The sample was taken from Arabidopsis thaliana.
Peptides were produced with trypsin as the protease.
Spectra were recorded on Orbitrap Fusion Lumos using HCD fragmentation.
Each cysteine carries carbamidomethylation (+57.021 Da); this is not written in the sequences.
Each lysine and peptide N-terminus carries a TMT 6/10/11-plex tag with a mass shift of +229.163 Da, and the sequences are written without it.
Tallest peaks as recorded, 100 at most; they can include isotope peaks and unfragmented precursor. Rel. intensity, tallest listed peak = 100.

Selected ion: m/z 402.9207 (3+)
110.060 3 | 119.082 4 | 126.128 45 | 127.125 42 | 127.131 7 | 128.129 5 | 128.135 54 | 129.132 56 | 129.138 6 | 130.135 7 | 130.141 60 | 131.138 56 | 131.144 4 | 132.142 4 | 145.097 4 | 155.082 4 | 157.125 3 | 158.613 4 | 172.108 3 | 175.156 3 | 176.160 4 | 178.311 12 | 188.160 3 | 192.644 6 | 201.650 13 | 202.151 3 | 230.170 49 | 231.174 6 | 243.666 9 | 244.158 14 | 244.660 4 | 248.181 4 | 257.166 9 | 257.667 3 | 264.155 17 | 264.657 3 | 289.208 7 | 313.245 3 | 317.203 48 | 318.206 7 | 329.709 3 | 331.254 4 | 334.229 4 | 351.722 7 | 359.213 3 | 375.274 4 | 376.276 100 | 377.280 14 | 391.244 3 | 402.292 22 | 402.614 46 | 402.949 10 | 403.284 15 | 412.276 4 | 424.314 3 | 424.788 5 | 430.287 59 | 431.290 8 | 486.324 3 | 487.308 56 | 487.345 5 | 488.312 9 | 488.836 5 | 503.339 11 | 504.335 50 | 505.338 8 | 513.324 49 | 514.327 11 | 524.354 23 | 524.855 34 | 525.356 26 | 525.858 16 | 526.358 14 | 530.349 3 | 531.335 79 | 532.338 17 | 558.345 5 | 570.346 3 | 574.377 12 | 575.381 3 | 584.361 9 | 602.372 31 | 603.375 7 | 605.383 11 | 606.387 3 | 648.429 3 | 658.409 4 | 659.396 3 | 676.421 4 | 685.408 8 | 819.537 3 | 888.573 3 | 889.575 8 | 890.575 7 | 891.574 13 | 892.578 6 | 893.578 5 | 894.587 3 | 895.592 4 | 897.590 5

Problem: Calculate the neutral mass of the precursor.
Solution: 1205.740 Da; that is (m/z − 1.00728) times 3.

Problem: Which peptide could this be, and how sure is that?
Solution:
#1 SITATQK (confidence 0.99)

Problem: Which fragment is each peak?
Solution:
m/z 126.128: tag reporter
m/z 127.125: tag reporter
m/z 127.131: tag reporter
m/z 128.129: tag reporter
m/z 128.135: tag reporter
m/z 129.132: tag reporter
m/z 129.138: tag reporter
m/z 130.135: tag reporter
m/z 130.141: tag reporter
m/z 131.138: tag reporter
m/z 131.144: tag reporter
m/z 132.142: tag reporter iso1
m/z 230.170: cleaved tag
m/z 231.174: cleaved tag iso1
m/z 244.158: y2-NH3^2
m/z 244.660: y2-NH3^2 iso1
m/z 289.208: a1
m/z 317.203: b1
m/z 318.206: b1 iso1
m/z 329.709: y4-H2O^2
m/z 376.276: y1
m/z 377.280: y1 iso1
m/z 412.276: b2-H2O
m/z 430.287: b2
m/z 431.290: b2 iso1
m/z 486.324: y2-H2O
m/z 487.308: y2-NH3
m/z 488.312: y2-NH3 iso1
m/z 503.339: a3
m/z 504.335: y2
m/z 505.338: y2 iso1
m/z 513.324: b3-H2O
m/z 514.327: b3-H2O iso1
m/z 531.335: b3
m/z 532.338: b3 iso1
m/z 574.377: a4
m/z 575.381: a4 iso1
m/z 584.361: b4-H2O
m/z 602.372: b4
m/z 603.375: b4 iso1
m/z 605.383: y3
m/z 606.387: y3 iso1
m/z 658.409: y4-H2O
m/z 659.396: y4-NH3
m/z 676.421: y4
m/z 685.408: b5-H2O

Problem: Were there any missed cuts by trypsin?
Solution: None were missed.

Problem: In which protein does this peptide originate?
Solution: Glyceraldehyde-3-phosphate dehydrogenase GAPC2, cytosolic (GAPC2, Q9FX54), residues 184 to 190; number of other genes with the same peptide: 6.